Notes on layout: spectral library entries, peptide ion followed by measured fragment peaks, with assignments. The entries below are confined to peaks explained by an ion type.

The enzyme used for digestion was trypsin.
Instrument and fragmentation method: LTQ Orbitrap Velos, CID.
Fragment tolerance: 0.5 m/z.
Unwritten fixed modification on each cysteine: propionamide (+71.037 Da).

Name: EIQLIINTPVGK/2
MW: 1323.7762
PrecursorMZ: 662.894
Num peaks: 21
353.1 14 b3-H2O
371.2 7 b3
400.2 20 y4
466.2 25 b4-H2O
484.2 14 b4
501.3 11 y5
532.8 9 y10-H2O^2+
541.9 18 y10^2+
579.4 26 b5-H2O
597.3 40 b5
615.4 31 y6
653.8 35 precursor-H2O^2+
692.5 6 b6-H2O
710.5 24 b6
728.4 100 y7
824.4 8 b7
841.5 35 y8
925.5 18 b8
954.6 17 y9
1082.6 7 y10
1121.7 7 b10
Confidence: secure

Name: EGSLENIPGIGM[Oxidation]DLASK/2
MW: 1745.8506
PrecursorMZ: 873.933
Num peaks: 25
498.3 2 b5-H2O
612.3 4 b6-H2O
613.3 4 b6-NH3
614.3 2 b6-NH3 M+1
680.4 3 y6
715.5 2 a7
725.4 25 b7-H2O
726.4 25 b7-NH3
727.3 6 b7-NH3 M+1
737.3 12 y7
738.3 5 y7 M+1
743.4 15 b7
744.4 5 b7 M+1
850.5 2 y8
907.6 3 y9
993.6 2 b10-NH3
1004.6 100 y10
1005.6 51 y10 M+1
1010.5 7 b10
1011.7 3 b10 M+1
1117.6 5 y11
1118.7 3 y11 M+1
1231.7 5 y12
1232.8 4 y12 M+1
1360.8 2 y13
Confidence: secure